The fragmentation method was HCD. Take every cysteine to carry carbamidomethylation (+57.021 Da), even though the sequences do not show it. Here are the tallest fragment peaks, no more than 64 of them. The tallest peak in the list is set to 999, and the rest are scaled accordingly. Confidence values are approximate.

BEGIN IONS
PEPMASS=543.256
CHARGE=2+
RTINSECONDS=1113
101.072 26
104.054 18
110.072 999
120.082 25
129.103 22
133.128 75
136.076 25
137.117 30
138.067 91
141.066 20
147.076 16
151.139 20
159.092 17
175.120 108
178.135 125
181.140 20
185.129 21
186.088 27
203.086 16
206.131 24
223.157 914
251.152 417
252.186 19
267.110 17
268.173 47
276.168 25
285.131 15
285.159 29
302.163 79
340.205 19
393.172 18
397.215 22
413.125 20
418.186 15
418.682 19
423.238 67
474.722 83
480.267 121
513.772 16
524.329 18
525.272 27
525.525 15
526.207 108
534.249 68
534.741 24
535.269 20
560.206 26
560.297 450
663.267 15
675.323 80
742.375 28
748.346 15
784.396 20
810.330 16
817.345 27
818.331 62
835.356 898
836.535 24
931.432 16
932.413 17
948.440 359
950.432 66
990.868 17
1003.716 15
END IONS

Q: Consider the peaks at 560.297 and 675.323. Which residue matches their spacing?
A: The step is 115.026; aspartate (D) has residue mass 115.027 and matches it.

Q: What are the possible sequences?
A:
- HICDHFTR [99%]

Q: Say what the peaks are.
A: 110.072 -> immonium H, 223.157 -> a2, 835.356 -> y6, 560.297 -> y4, 251.152 -> b2, 948.440 -> y7, 526.207 -> b4, 175.120 -> y1, 474.722 -> y7++, 675.323 -> y5, 534.249 -> prec-H2O++, 423.238 -> y3, 818.331 -> y6-NH3, 817.345 -> y6-H2O, 120.082 -> immonium F, 276.168 -> y2, 534.741 -> prec-NH3++, 413.125 -> int CDH, 393.172 -> b3-H2O, 810.330 -> b6, 663.267 -> b5, 418.186 -> y6++

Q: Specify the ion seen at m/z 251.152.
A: m/z 251.152 corresponds to b2, i.e. the first 2 residues (HI), charge 1+.

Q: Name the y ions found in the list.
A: y1, y2, y3, y4, y5, y6 and y7.